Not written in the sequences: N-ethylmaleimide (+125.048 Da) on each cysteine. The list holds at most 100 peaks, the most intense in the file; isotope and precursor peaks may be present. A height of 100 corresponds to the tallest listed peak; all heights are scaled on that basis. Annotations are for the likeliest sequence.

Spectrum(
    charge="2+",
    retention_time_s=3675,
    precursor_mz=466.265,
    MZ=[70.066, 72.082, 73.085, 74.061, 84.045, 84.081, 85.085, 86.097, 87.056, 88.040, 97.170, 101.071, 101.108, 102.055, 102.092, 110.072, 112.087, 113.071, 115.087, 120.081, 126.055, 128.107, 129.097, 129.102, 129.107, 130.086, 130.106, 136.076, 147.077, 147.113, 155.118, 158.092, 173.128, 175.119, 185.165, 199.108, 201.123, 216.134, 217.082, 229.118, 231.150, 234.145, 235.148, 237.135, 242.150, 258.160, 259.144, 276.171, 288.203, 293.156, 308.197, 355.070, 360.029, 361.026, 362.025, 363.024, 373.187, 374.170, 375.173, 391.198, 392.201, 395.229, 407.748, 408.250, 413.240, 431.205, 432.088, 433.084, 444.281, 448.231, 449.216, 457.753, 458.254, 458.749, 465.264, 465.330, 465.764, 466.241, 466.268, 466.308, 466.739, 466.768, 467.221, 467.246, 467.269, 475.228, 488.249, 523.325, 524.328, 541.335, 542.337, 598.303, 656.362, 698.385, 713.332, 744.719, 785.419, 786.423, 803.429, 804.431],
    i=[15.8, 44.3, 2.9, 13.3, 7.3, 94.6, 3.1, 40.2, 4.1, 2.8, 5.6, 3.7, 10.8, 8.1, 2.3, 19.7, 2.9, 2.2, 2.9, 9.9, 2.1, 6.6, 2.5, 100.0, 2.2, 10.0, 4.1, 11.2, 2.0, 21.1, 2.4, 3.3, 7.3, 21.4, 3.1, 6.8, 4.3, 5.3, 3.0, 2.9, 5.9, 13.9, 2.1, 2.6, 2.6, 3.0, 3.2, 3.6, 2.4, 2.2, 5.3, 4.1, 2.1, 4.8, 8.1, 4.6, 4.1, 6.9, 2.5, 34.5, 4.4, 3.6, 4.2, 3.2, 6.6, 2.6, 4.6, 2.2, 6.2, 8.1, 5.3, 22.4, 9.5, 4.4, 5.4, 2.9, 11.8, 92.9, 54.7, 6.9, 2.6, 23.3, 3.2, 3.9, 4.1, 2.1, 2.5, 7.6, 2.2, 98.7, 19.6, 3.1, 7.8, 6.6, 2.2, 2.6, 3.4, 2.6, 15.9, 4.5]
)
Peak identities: 147.113 -> y1, 234.145 -> y2, 444.281 -> y4, 541.335 -> y5, 656.362 -> y6, 803.429 -> y7, 276.171 -> b2, 391.198 -> b3, 488.249 -> b4, 293.156 -> b5²⁺, 698.385 -> b6, 785.419 -> b7, 129.102 -> y1-H2O, 130.086 -> y1-NH3, 216.134 -> y2-H2O, 523.325 -> y5-H2O, 258.160 -> b2-H2O, 259.144 -> b2-NH3, 373.187 -> b3-H2O, 374.170 -> b3-NH3, 101.108 -> a1, 457.753 -> prec-NH3²⁺, 466.268 -> prec²⁺, 173.128 -> internal LS-CO, 201.123 -> internal LS, 308.197 -> internal PPL, 395.229 -> internal PPLS, 70.066 -> imm(P), 84.081 -> imm(K-NH3), 86.097 -> imm(L/I), 88.040 -> imm(D), 120.081 -> imm(F), 85.085 -> imm(K-NH3) M+1, 130.106 -> y1-H2O M+1, 235.148 -> y2 M+1, 375.173 -> b3-NH3 M+1, 392.201 -> b3 M+1, 458.254 -> prec-NH3²⁺ M+1, 466.768 -> prec²⁺ M+1, 467.269 -> prec²⁺ M+2, 524.328 -> y5-H2O M+1, 542.337 -> y5 M+1, 786.423 -> b7 M+1, 804.431 -> y7 M+1
Candidate sequences:
- KFDPPLSK: almost certain, 99%
Mods: none
Calculated monoisotopic mass: 930.5175 Da
Bonds covered: 7 of 7
Protein match: E3 ubiquitin-protein ligase listerin (Ltn1, Q9VW09)
Residues: 409-416
Taxon: Drosophila melanogaster
Order not fixed by the main ion series: none

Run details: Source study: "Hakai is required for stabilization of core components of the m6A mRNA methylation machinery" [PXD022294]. Organism: Drosophila melanogaster. Recorded for this sample: strain: S2R+; material: cells; genotype: control knockdown (lacZ dsRNA). The proteins were cleaved with trypsin. The spectra come from Q Exactive Plus, and fragmentation was by HCD.